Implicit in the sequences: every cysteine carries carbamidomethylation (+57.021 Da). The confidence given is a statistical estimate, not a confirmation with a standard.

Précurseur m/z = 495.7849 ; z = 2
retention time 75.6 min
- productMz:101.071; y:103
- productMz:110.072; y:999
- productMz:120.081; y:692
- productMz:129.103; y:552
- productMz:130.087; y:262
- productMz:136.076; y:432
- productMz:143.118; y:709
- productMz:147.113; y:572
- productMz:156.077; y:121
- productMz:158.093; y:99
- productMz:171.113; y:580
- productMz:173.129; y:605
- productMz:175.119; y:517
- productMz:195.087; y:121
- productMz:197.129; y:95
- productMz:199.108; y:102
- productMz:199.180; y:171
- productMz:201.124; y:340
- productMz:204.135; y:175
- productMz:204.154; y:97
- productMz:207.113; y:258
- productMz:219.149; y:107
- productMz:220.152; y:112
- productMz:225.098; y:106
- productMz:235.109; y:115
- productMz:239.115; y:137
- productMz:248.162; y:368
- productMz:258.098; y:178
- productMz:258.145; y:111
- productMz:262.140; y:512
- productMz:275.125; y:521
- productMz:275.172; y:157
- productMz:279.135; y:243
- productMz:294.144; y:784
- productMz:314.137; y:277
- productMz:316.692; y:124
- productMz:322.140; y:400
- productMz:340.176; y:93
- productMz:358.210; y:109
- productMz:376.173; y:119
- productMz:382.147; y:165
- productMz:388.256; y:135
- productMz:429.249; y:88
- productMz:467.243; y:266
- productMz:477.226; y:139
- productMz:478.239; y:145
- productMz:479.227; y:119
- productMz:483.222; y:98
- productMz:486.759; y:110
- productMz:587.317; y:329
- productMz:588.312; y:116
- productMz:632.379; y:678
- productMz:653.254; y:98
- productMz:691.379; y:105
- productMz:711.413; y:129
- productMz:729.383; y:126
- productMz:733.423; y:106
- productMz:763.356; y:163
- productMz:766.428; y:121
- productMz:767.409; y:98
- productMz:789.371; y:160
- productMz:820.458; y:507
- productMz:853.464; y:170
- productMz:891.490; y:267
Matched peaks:
mz,ion
120.081,imm. F
129.103,y1-H2O
130.087,y1-NH3
143.118,a2
147.113,y1
171.113,b2
204.135,y2
258.145,b3
275.172,y3
316.692,y6²⁺
358.210,y7-H2O²⁺
388.256,y4
429.249,internal PFLA
632.379,y6
733.423,y7
820.458,y8
891.490,y9
Sequence: VASTPFLAGK
Est. probability: 0.99
Precursor error: +0.7 ppm
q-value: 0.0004
Protein's organism: Homo sapiens
Neutral mass: 989.555 Da

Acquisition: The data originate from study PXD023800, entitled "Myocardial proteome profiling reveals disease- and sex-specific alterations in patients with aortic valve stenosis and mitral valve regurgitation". Taxonomy: Homo sapiens. The sample: run type: pooled QC; method: Q Exactive HF-X, label-free data-dependent acquisition, unfractionated. The protease used was trypsin. MS2 fragmentation method: HCD.